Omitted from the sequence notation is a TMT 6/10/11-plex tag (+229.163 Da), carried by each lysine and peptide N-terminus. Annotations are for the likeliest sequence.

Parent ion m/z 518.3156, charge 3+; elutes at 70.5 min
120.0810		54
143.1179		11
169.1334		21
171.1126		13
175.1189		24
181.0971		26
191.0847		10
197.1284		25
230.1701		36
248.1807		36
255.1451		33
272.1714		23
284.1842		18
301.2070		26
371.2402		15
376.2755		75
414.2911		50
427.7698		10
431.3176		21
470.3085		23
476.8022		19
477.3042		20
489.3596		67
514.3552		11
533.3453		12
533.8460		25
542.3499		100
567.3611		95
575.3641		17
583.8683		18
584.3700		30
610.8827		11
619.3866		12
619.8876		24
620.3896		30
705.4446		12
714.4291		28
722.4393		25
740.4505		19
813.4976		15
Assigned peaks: 175.12 is y1, 272.17 is y2, 371.24 is y3, 470.31 is y4, 567.36 is y5, 284.18 is y5++, 714.43 is y6, 813.50 is y7, 301.21 is b1, 414.29 is b2, 542.35 is b3, 740.45 is b5, 255.15 is y2-NH3, 722.44 is b5-H2O, 514.36 is a3, 169.13 is internal PV-CO, 197.13 is internal PV, 120.08 is imm F, 230.17 is whole tag
Top candidate: ALQPTVFPVVPR - confident, 99%
Molecular formula: C71[13C]4H122N17[15N]O17 | Monoisotopic mass: 1551.9340 Da | Mass error: -5.8 ppm | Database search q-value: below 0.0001 | Protein's organism: Equus caballus | Observed mass: 1551.925 Da

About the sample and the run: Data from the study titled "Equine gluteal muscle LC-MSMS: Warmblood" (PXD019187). The sample was prepared from Equus caballus. Experimental condition: strain: Warmblood; material: gluteus medius muscle; mixed groups: myofibrillar myopathy and control horses in one TMT10 set; extract: RIPA buffer protein extract, tryptic peptides. Digestion protease: trypsin. The peptides were measured on Q Exactive HF.